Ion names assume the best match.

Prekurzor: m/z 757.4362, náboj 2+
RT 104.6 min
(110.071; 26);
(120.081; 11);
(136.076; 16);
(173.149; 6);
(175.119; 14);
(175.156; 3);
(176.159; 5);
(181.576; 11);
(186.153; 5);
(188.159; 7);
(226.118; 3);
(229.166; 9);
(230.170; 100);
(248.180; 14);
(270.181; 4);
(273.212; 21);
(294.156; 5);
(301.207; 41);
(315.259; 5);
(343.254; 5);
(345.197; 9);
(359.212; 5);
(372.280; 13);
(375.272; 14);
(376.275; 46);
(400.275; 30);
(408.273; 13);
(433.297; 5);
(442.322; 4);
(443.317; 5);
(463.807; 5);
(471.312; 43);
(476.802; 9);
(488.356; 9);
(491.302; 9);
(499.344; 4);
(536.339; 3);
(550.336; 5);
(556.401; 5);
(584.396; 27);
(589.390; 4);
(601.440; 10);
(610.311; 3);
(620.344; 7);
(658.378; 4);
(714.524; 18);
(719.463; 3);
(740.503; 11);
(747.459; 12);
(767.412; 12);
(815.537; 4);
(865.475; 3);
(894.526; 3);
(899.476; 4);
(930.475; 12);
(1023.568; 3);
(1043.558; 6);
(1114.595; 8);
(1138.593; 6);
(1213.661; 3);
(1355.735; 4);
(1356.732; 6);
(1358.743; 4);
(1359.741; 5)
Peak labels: 376.275 (y1 +K[TMT6plex]), 491.302 (y2 +D), 620.344 (y3 +E), 767.412 (y4 +F), 930.475 (y5 +Y), 1043.558 (y6 +L), 1114.595 (y7 +A), 1213.661 (y8 +V), 301.207 (b1 +[TMT6plex]-A), 400.275 (b2 +V), 471.312 (b3 +A), 584.396 (b4 +L), 747.459 (b5 +Y), 894.526 (b6 +F), 1023.568 (b7 +E), 1138.593 (b8 +D), 273.212 (a1), 372.280 (a2), 443.317 (a3), 556.401 (a4), 719.463 (a5), 120.081 (immonium F), 136.076 (immonium Y), 230.170 (tag ion)
Plausible peptides:
  [TMT6plex]-AVALYFEDK[TMT6plex] (0.99)
Modifications: a TMT 6/10/11-plex tag on the N-terminus and a TMT 6/10/11-plex tag on K9
Theoretical neutral mass: 1512.8594 Da
Precursor mass error: -1.0 ppm
Cleavages seen: 8 of 8
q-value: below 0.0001
Precursor neutral mass: 1512.858 Da

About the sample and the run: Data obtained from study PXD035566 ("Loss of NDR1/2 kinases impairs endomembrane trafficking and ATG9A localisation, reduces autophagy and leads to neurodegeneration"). Material from Mus musculus was analysed. Conditions of this sample: strain: C57BL/6J background; material: hippocampus; time: postnatal day 20; extract: total proteome (phospho-enrichment flow-through), high-pH reversed-phase fraction; tmt mix: 5 control and 5 Ndr1/2 double knockout hippocampi; fraction: high-pH fraction 4. Digestion protease: trypsin. For these measurements the instrument was Orbitrap Eclipse and fragmentation was done by HCD.